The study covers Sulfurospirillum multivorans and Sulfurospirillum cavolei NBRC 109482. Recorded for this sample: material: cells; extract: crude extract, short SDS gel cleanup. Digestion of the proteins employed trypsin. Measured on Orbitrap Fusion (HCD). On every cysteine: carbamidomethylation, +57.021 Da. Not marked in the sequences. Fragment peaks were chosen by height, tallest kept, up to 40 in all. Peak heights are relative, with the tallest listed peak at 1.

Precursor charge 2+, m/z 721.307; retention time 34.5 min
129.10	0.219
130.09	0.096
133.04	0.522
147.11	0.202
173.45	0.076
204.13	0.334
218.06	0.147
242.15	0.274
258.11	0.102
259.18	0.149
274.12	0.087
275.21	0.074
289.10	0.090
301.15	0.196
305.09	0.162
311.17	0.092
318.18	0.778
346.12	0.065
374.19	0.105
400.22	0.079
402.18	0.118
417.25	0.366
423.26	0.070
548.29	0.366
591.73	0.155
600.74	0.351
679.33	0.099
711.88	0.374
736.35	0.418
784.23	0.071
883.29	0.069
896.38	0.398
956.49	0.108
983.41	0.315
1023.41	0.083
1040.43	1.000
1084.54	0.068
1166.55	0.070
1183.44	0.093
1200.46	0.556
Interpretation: AGICGSCGMMVNGK (confidence 0.99)
Modifications: only the fixed ones
Elemental formula: C55H96N18O19S4
Monoisotopic mass: 1440.5982 Da
Intensity explained: 84%
Bonds covered: 11 of 13
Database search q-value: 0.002
Protein: Fumarate reductase iron-sulfur subunit (frdB, A0AA86ALI7)
Location: 50-63
Protein's organism: Sulfurospirillum multivorans
Observed mass: 1440.599 Da
Stretches of unproven order: A1-I3
Peak identities:
129.10	0.219 = y1-H2O
130.09	0.096 = y1-NH3
133.04	0.522 = Imm-C(cam)
147.11	0.202 = y1
173.45	0.076 = n/a
204.13	0.334 = y2
218.06	0.147 = CG internal
242.15	0.274 = b3
258.11	0.102 = n/a
259.18	0.149 = n/a
274.12	0.087 = IC internal
275.21	0.074 = n/a
289.10	0.090 = n/a
301.15	0.196 = y3-NH3
305.09	0.162 = CGS internal
311.17	0.092 = n/a
318.18	0.778 = y3
346.12	0.065 = n/a
374.19	0.105 = a4
400.22	0.079 = y4-NH3
402.18	0.118 = b4
417.25	0.366 = y4
423.26	0.070 = n/a
548.29	0.366 = y5
591.73	0.155 = y11-H2O++
600.74	0.351 = y11++
679.33	0.099 = y6
711.88	0.374 = n/a
736.35	0.418 = y7
784.23	0.071 = n/a
883.29	0.069 = n/a
896.38	0.398 = y8
956.49	0.108 = n/a
983.41	0.315 = y9
1023.41	0.083 = y10-NH3
1040.43	1.000 = y10
1084.54	0.068 = n/a
1166.55	0.070 = n/a
1183.44	0.093 = y11-NH3
1200.46	0.556 = y11